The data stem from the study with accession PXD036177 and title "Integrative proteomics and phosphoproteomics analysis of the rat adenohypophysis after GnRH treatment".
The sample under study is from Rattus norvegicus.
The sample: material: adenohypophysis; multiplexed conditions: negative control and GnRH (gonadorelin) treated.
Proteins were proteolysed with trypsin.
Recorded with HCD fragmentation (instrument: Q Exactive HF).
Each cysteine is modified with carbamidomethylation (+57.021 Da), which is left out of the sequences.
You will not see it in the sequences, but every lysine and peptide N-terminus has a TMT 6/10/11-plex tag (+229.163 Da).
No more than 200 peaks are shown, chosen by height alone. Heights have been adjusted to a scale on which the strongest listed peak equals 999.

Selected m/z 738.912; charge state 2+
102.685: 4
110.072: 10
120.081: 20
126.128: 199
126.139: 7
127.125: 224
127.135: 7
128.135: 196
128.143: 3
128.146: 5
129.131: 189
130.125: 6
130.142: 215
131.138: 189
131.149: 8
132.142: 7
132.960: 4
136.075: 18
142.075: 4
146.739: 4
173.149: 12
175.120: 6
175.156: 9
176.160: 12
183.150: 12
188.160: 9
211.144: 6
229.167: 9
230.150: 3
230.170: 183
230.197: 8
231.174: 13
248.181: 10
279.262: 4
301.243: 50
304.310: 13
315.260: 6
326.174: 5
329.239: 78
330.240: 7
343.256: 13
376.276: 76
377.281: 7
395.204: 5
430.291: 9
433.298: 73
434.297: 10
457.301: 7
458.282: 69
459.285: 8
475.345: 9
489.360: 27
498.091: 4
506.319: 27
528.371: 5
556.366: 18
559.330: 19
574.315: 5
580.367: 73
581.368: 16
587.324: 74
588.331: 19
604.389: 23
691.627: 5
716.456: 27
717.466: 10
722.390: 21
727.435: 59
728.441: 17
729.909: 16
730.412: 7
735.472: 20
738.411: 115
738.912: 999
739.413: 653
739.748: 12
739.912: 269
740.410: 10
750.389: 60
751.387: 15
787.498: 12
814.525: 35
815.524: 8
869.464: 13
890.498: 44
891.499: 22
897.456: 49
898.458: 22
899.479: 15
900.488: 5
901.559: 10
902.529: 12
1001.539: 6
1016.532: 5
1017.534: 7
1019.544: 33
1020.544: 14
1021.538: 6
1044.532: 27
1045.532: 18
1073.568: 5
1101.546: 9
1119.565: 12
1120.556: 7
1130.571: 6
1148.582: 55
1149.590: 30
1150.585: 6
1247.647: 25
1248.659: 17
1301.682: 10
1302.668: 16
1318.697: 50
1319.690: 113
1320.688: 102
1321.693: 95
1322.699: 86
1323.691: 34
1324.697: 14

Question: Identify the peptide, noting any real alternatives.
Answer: VEEYFFGK, probability 99%

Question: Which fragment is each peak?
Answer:
y1	376.276
y2	433.298
y3	580.367
y4	727.435
y5	890.498
y6	1019.544
y7	1148.582
b1	329.239
b2	458.282
b3	587.324
b4	750.389
b5	897.456
b6	1044.532
b7	1101.546
y6-18	1001.539
y7-18	1130.571
a1	301.243
a2	430.291
a3	559.330
a4	722.390
a5	869.464
a6	1016.532
precursor-18^2	729.909
precursor^2	738.912
imm F	120.081
imm Y	136.075
cleaved tag	230.170
reporter	126.128
reporter	127.125
reporter	127.135
reporter	128.135
reporter	128.143
reporter	129.131
reporter	130.142
reporter	131.138
reporter	131.149
reporter+i	132.142
cleaved tag+i	231.174
b1+i	330.240
y1+i	377.281
y2+i	434.297
b2+i	459.285
y3+i	581.368
b3+i	588.331
y4+i	728.441
precursor-18^2+i	730.412
precursor^2+i	739.413
precursor^2+2i	739.912
precursor^2+3i	740.410
b4+i	751.387
y5+i	891.499
b5+i	898.458
y6+i	1020.544
b6+i	1045.532
y7+i	1149.590
y7+2i	1150.585

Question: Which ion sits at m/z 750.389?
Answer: Ion b4 is the peak at m/z 750.389: the first 4 residues (VEEY), charge 1+.